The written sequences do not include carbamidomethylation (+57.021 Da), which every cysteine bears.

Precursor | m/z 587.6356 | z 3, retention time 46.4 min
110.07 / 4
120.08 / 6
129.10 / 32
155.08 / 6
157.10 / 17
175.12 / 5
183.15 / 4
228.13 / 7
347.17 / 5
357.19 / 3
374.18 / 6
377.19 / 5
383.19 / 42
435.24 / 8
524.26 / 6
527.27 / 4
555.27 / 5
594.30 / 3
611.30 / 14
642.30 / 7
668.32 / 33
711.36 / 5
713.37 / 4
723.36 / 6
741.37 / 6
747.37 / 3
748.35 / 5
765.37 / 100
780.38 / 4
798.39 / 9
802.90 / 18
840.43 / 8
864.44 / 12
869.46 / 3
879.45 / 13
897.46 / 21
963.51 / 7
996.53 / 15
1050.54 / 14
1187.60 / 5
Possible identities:
1) GVAFQAHSVVPGSFMAR (very high)
Molecular formula: C79H121N23O21S
Mass error: +1.2 ppm
From protein: GAS2-like protein 1 (GAS2L1, Q99501)
Species: Homo sapiens
Order not shown by the fragments: G1-V2, F4-A6, M15-A16
Peak annotations:
110.07  immonium H
120.08  immonium F
129.10  a2
155.08  internal-PG
157.10  b2
175.12  y1
228.13  b3
347.17  internal-AFQ
357.19  b4-H2O
374.18  y7-H2O 2+
377.19  y3
383.19  y7 2+
524.26  y4
594.30  y11 2+
611.30  y5
668.32  y6
711.36  b7
747.37  y7-H2O
748.35  y7-NH3
765.37  y7
780.38  b8-H2O
798.39  b8
802.90  y15 2+
864.44  y8
869.46  a9
879.45  b9-H2O
897.46  b9
963.51  y9
996.53  b10
1050.54  y10
1187.60  y11

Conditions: The sample was taken from Homo sapiens. The peptides result from digestion with trypsin. MS/MS fragmentation: HCD.